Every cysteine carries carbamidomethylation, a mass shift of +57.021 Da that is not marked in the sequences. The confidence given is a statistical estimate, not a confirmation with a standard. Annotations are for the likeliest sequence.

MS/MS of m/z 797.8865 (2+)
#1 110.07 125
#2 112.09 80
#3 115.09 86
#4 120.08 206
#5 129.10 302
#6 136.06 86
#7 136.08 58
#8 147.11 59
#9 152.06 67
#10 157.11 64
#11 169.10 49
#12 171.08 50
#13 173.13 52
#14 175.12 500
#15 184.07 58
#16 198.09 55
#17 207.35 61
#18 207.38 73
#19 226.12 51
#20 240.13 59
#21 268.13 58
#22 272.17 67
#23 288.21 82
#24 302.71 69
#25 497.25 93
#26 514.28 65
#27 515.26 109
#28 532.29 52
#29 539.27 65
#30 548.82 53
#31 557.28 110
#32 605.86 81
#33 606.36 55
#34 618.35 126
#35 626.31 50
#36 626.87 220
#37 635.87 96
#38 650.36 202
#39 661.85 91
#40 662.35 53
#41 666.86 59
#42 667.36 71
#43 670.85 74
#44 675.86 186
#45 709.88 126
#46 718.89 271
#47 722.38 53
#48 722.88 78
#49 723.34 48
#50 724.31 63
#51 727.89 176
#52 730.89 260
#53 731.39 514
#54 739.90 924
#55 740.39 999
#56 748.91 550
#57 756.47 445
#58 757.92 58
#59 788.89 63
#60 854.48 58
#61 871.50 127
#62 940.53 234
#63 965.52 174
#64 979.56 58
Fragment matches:
748.91,precursor-H3PO4++
175.12,y1
756.47,y7
940.53,y9-H3PO4
626.87,y11-H3PO4++
675.86,y11++
871.50,y8
557.28,b4
661.85,b12-H3PO4++
288.21,y2
112.09,imm. R-NH3
539.27,b4-H2O
157.11,y1-H2O
788.89,precursor-H2O++
854.48,y8-NH3
548.82,y10-H3PO4++
626.31,b5-H3PO4
Top hit: EDRRS(ph)DAGQLVLR
Conf.: 0.99
Mods: phosphorylation on S5
Theoretical neutral mass: 1593.7624 Da
Bonds covered: 6 of 12
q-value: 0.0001
Protein's organism: Neurospora crassa
Neutral mass: 1593.758 Da
Residues the ladder does not order: E1-D2, A7-V11

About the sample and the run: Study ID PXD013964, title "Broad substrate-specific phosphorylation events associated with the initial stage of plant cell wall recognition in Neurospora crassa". Sample source (organism): Neurospora crassa. The sample: strain: FGSC 2489; genotype: wild type; medium: Vogel's salts, pre-grown on 2% sucrose; treatment: D-galacturonic acid + L-rhamnose; dose: 1 mM each; time: 2 minute; extract: IMAC phosphopeptide enrichment. The digest was prepared with trypsin. Instrument | Q Exactive.